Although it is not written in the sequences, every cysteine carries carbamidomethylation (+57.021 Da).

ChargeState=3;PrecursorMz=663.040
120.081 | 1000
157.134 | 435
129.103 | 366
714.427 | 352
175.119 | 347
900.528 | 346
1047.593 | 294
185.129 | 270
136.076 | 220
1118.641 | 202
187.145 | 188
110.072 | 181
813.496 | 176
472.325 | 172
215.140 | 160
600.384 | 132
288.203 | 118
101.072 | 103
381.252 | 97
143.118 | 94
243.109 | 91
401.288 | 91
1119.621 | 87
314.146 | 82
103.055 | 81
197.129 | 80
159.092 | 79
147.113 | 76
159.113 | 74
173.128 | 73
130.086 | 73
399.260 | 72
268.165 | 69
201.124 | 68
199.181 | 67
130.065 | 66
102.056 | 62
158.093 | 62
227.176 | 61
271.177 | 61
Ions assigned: 175.119 is y1 +R, 288.203 is y2 +I, 401.288 is y3 +I, 472.325 is y4 +A, 600.384 is y5 +Q, 714.427 is y6 +N, 813.496 is y7 +V, 900.528 is y8 +S, 1047.593 is y9 +F, 1118.641 is y10 +A, 185.129 is b2 +AL, 399.260 is b4 +IT, 158.093 is y1-17, 271.177 is y2-17, 381.252 is b4-18, 157.134 is a2, 187.145 is int. IT-28, 197.129 is int. IT-18, 199.181 is int. LI-28, 215.140 is int. IT, 227.176 is int. LI, 243.109 is int. NQ, 314.146 is int. NQA, 101.072 is Q immonium, 120.081 is F immonium
Candidate peptides:
  ALITLGN(deam)NAAFSVNQAIIR (35%)
  ALITLGNNAAFSVNQAIIR selected as M+1 (30%)
  ALITLGNN(deam)AAFSVNQAIIR (30%)
Taxon: Homo sapiens

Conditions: Organism of origin: Homo sapiens. Sample conditions: material: peripheral blood mononuclear cells; treatment: untreated control; extract: cytoplasmic proteins; method: LC-MS/MS, Q Exactive. Proteins were digested with trypsin. MS2 fragmentation method: HCD.